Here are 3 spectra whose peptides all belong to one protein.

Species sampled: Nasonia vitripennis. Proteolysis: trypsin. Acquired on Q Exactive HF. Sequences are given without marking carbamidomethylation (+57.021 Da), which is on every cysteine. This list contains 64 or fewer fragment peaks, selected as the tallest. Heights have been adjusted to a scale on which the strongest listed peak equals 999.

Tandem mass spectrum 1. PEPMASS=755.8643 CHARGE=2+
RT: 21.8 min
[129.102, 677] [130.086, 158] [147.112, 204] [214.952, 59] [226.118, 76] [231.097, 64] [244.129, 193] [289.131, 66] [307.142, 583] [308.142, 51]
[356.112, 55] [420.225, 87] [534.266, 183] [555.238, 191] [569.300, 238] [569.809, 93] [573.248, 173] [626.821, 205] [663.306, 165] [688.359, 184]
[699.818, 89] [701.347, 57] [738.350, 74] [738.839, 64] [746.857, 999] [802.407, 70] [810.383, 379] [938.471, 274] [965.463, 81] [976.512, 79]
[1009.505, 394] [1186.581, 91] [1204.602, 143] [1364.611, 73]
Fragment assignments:
147.112 → y1
307.142 → y2
420.225 → y3
534.266 → y4
663.306 → y5
810.383 → y6
938.471 → y7
1009.505 → y8
569.300 → y9^2
626.821 → y10^2
573.248 → b5
701.347 → b6
1204.602 → b10
1364.611 → b11
129.102 → y1-H2O
130.086 → y1-NH3
289.131 → y2-H2O
356.112 → b3-H2O
555.238 → b5-H2O
1186.581 → b10-H2O
231.097 → a2
746.857 → precursor-H2O^2
244.129 → DK internal
Matches:
1) EEDKAKFENLCK (confidence 99%)

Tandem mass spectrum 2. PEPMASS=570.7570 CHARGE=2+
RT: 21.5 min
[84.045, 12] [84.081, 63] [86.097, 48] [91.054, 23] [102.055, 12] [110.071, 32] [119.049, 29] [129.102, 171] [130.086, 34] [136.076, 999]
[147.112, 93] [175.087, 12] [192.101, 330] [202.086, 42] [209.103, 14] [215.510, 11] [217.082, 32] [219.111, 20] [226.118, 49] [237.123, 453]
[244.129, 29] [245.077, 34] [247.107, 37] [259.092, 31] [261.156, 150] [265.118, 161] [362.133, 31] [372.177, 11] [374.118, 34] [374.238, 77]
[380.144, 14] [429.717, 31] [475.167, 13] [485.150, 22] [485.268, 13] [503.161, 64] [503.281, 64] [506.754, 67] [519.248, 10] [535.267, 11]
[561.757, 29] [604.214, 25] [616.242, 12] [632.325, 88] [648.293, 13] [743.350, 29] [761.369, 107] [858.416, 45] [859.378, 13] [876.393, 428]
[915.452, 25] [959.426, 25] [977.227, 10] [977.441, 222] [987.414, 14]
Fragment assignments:
147.112 → y1
261.156 → y2
374.238 → y3
503.281 → y4
632.325 → y5
761.369 → y6
876.393 → y7
977.441 → y8
265.118 → b2
380.144 → b3
129.102 → y1-H2O
130.086 → y1-NH3
244.129 → y2-NH3
485.268 → y4-H2O
743.350 → y6-H2O
959.426 → y8-H2O
247.107 → b2-H2O
362.133 → b3-H2O
237.123 → a2
217.082 → TD internal
245.077 → DE internal
259.092 → EE internal
372.177 → EEL internal
374.118 → DEE internal
475.167 → TDEE internal
503.161 → DEEE internal
84.045 → imm(E-H2O)
84.081 → imm(K-NH3)
86.097 → imm(L/I)
102.055 → imm(E)
136.076 → imm(Y)
Matches:
1) YTDEEELNK (confidence 99%)

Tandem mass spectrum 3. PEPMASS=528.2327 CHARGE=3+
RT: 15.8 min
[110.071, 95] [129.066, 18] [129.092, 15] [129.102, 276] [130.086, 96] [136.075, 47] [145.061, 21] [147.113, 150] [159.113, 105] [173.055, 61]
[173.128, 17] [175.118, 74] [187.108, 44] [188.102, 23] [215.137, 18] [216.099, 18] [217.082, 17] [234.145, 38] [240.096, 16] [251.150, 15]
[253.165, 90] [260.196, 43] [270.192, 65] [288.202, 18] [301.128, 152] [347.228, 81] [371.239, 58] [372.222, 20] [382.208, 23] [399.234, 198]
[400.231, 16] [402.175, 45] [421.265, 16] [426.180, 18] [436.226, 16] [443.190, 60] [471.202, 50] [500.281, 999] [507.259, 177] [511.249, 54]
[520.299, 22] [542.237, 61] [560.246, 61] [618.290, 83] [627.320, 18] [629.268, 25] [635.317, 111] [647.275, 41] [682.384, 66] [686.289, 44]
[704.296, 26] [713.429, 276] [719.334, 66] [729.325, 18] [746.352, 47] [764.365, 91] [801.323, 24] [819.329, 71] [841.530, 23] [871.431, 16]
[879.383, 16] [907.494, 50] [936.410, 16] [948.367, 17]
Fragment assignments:
147.113 → y1
260.196 → y2
347.228 → y3
507.259 → y4
635.317 → y5
764.365 → y6
879.383 → y7
936.410 → y8
301.128 → b2
402.175 → b3
560.246 → b5
647.275 → b6
704.296 → b7
819.329 → b8
948.367 → b9
129.102 → y1-H2O
130.086 → y1-NH3
618.290 → y5-NH3
746.352 → y6-H2O
471.202 → b4-H2O
542.237 → b5-H2O
629.268 → b6-H2O
686.289 → b7-H2O
801.323 → b8-H2O
216.099 → ASG internal
110.071 → imm(H)
136.075 → imm(Y)
Matches:
1) YHTSASGDEQCSLK (confidence 99%)

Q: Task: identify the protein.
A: Heat shock protein 83 (A0A7M7J988).

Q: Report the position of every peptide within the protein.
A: YTDEEELNK (274-282), YHTSASGDEQCSLK (455-468), EEDKAKFENLCK (552-563).

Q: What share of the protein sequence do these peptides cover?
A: 35 out of 721 residues (5%).